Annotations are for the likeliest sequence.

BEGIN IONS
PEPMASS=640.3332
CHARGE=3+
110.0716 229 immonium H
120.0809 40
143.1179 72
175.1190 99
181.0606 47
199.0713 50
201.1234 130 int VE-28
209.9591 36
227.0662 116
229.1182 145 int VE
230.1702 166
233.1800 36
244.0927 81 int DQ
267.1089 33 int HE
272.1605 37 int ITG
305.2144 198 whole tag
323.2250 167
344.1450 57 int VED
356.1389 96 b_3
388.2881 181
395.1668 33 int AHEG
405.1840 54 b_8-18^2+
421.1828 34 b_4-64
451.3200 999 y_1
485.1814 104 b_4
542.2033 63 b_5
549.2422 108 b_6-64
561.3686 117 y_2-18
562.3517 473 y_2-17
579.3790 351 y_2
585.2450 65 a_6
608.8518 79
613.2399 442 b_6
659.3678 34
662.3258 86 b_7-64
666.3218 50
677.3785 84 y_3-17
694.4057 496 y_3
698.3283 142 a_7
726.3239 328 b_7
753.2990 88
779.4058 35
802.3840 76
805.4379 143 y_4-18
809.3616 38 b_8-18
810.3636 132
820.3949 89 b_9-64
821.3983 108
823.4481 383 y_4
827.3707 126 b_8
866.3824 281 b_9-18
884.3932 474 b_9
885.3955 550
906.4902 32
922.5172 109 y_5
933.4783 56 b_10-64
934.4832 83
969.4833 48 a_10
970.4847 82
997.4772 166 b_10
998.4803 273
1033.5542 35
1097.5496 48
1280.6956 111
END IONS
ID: M[Oxidation]AHEGAITGIVEDQK[TMTpro]
How sure: about even
Competing matches: MAH[Oxidation]EGAITGIVEDQK[TMTpro] - about even
The site of the modification is ambiguous.
Organism: Python bivittatus

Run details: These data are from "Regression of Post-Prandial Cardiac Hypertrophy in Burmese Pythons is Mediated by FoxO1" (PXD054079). Material from Python bivittatus was analysed. The sample: material: heart ventricle tissue; mixed: pooled feeding timepoints (TMT multiplex). Protease used: trypsin. The peptides were measured on Q Exactive HF-X. Peaks come from MaxQuant's processed lists, in which most multiply charged fragments are given as 1+.